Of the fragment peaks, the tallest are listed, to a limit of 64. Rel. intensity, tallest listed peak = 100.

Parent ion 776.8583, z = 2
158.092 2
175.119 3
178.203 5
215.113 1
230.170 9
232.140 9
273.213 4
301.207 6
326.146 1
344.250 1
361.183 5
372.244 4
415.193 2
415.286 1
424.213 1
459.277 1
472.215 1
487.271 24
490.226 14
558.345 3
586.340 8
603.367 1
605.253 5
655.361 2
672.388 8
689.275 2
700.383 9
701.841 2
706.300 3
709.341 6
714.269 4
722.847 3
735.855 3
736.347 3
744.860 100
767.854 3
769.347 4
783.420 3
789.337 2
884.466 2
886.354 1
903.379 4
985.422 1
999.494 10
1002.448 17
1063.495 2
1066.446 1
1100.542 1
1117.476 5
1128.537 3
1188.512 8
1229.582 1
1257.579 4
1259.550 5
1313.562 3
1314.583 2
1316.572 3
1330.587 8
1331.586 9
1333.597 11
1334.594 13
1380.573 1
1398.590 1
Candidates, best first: {"[TMT6plex]-AADVNM[Oxidation]TDEEGR": "99%"}
PTMs: a TMT 6/10/11-plex tag on the N-terminus and oxidation on M6 | Calculated monoisotopic mass: 1551.7038 Da | Source protein: Acyl-CoA-binding domain-containing protein 6 (Acbd6, Q9D061) | Position in protein: 182-193 | Protein's organism: Mus musculus | Residues whose order the peaks leave open: none
Peak assignments:
158.092 2 y1-NH3
175.119 3 y1
178.203 5 ?
215.113 1 y2-NH3
230.170 9 intact tag
232.140 9 y2
273.213 4 a1
301.207 6 b1
326.146 1 ?
344.250 1 a2
361.183 5 y3
372.244 4 b2
415.193 2 ?
415.286 1 ?
424.213 1 ?
459.277 1 a3
472.215 1 y4-H2O
487.271 24 b3
490.226 14 y4
558.345 3 a4
586.340 8 b4
603.367 1 ?
605.253 5 y5
655.361 2 ?
672.388 8 a5
689.275 2 y6-NH3
700.383 9 b5
701.841 2 ?
706.300 3 y6
709.341 6 ?
714.269 4 ?
722.847 3 ?
735.855 3 ?
736.347 3 ?
744.860 100 parent-CH4SO++
767.854 3 parent-H2O++
769.347 4 ?
783.420 3 b6-CH4SO
789.337 2 y7-CH4SO
884.466 2 b7-CH4SO
886.354 1 ?
903.379 4 y8-CH4SO
985.422 1 ?
999.494 10 b8-CH4SO
1002.448 17 y9-CH4SO
1063.495 2 b8
1066.446 1 y9
1100.542 1 ?
1117.476 5 y10-CH4SO
1128.537 3 b9-CH4SO
1188.512 8 y11-CH4SO
1229.582 1 ?
1257.579 4 b10-CH4SO
1259.550 5 ?
1313.562 3 ?
1314.583 2 ?
1316.572 3 ?
1330.587 8 ?
1331.586 9 ?
1333.597 11 ?
1334.594 13 ?
1380.573 1 ?
1398.590 1 ?

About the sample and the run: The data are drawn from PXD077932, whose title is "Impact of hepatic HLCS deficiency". Taxonomy: Mus musculus. Sample conditions: run type: fraction series; material: liver; genotype: Hlcs floxed; time: 24 h fasted; tmt mix: eGFP-injected control and iCre-injected Hlcs liver knockout; fraction: 21. Peptides were produced with trypsin as the protease. MS2 spectra: HCD, acquired on Orbitrap Fusion Lumos.